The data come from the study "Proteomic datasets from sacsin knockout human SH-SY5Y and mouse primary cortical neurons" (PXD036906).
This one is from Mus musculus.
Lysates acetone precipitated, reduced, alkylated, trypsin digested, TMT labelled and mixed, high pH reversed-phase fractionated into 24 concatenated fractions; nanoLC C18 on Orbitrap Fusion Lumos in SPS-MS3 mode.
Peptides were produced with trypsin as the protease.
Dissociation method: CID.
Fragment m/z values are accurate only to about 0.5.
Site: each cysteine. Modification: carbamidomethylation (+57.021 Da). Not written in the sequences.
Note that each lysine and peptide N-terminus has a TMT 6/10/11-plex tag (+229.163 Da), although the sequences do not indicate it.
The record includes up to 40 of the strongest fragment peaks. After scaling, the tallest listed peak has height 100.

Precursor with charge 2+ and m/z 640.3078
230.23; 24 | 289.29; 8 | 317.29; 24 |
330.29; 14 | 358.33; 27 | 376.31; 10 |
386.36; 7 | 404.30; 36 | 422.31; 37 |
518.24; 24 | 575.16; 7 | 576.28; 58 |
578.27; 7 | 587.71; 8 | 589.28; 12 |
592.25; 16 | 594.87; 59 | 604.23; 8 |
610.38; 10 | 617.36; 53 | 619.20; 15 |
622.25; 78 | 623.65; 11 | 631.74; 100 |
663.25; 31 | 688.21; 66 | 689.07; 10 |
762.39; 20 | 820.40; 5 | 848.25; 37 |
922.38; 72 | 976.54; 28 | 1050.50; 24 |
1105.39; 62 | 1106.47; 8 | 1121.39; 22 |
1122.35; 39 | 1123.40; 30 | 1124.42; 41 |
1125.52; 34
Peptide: QCVACQER
P(correct): 99%
PTMs: only the fixed ones | Molecular formula: C47[13C]4H87N16[15N]O17S2 | Calculated monoisotopic mass: 1278.6012 Da | Mass error: -0.1 ppm | Intensity explained: 50% | Bond coverage: 7 of 7 | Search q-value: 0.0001
Annotated peaks: a(1) (330.29); b(1) (358.33); b(2) (518.24); y(4)-NH3 (575.16); a(3) (589.28); y(4) (592.25); b(3) (617.36); precursor-H2O 2+ (631.74); y(5) (663.25); b(4) (688.21); b(4) M+1 (689.07); y(6) (762.39); a(5) (820.40); b(5) (848.25); y(7) (922.38); b(6) (976.54); b(7) (1105.39); b(7) M+1 (1106.47)